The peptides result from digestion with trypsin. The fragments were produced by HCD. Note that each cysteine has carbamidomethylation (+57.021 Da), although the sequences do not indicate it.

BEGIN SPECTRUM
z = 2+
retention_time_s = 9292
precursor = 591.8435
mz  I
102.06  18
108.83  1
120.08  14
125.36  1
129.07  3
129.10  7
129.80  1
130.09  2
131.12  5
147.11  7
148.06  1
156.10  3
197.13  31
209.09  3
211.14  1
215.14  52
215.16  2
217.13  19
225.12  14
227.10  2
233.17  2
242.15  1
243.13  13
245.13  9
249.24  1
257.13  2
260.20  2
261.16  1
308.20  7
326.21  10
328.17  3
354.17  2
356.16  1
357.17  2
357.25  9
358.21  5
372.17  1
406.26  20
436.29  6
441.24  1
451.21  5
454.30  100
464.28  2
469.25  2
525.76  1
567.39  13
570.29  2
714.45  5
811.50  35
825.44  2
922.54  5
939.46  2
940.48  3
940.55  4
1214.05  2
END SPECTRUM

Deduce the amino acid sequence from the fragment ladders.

Precursor (2+) at m/z 591.8435: neutral mass 1181.672 Da.

In the y series, reading runs from the C-terminus and begins at water plus a proton (19.018):
y1 147.11: +128.09 = K
y2 260.20: +113.09 = L/I
y3 357.25: +97.05 = P
y4 454.30: +97.05 = P
y5 567.39: +113.09 = L/I
y6 714.45: +147.06 = F
y7 811.50: +97.05 = P
y8 940.55: +129.05 = E
MH+ exceeds the last y ion by 242.13, corresponding to possibly E + L/I, or K + N (order not shown)

b ions: N-terminus first, starting mass one proton (1.007):
b2 243.13: +242.12 = possibly E + L/I, or K + N (order not shown)
b3 372.17: +129.04 = E

Sequence with mass gaps: (242.12 Da)EPFLPPLK. Mass does not tell L from I, so L stands for either.

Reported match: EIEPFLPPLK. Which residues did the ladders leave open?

- EI: calculated 242.127, observed 242.12
The peptide's calculated mass is 1181.670 Da.

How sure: 0.99
Peak identities: y1 147.11, y2 260.20, y3 357.25, y4 454.30, y5 567.39, y6 714.45, y7 811.50, y7++ 406.26, y8 940.55, b2 243.13, b3 372.17, y1-H2O 129.10, y1-NH3 130.09, y4-H2O 436.29, y8-H2O 922.54, b2-H2O 225.12, b3-H2O 354.17, b4-H2O 451.21, a1 102.06, a2 215.14, internal EP-H2O 209.09, internal LP 211.14, internal PF-CO 217.13, internal EP 227.10, internal FL-CO 233.17, internal PF 245.13, internal FL 261.16, internal LPP 308.20, internal PFL 358.21, imm(F) 120.08